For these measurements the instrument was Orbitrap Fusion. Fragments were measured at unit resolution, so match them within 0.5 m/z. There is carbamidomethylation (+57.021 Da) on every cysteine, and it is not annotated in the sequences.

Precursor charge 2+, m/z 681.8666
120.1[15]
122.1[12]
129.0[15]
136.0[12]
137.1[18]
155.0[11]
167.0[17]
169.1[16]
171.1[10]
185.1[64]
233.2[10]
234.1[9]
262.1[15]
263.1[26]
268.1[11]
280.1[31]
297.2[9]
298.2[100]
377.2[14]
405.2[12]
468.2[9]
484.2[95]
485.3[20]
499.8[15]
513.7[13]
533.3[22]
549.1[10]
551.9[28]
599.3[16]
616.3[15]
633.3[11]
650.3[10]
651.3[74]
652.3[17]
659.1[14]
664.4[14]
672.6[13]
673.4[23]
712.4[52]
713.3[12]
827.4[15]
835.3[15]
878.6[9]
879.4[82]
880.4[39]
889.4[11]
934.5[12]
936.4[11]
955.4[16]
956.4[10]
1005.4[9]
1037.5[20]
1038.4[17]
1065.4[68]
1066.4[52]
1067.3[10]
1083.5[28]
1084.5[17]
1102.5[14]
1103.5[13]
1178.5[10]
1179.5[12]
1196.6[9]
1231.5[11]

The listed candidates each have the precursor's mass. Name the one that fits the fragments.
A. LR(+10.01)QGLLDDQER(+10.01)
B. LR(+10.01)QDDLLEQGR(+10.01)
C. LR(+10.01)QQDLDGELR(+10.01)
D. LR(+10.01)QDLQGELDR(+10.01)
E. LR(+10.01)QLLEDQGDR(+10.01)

Answer C: LR(+10.01)QQDLDGELR(+10.01).

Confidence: 0.99
Fragment matches:
y1+: 185.1
y2+: 298.2
y4+: 484.2
y5+: 599.3
y6+: 712.4
y7+: 827.4
y8+: 955.4
y9+: 1083.5
b2+: 280.1
b5+: 651.3
b7+: 879.4
b8+: 936.4
b9+: 1065.4
b10+: 1178.5
y1-H2O+: 167.0
b2-H2O+: 262.1
b2-NH3+: 263.1
b5-H2O+: 633.3
a9+: 1037.5
b9++ or y9-H2O++: 533.3
y4+ iso1: 485.3
b5+ iso1: 652.3
y6+ iso1: 713.3
b7+ iso1: 880.4
y8+ iso1: 956.4
b9+ iso1: 1066.4
y9+ iso1: 1084.5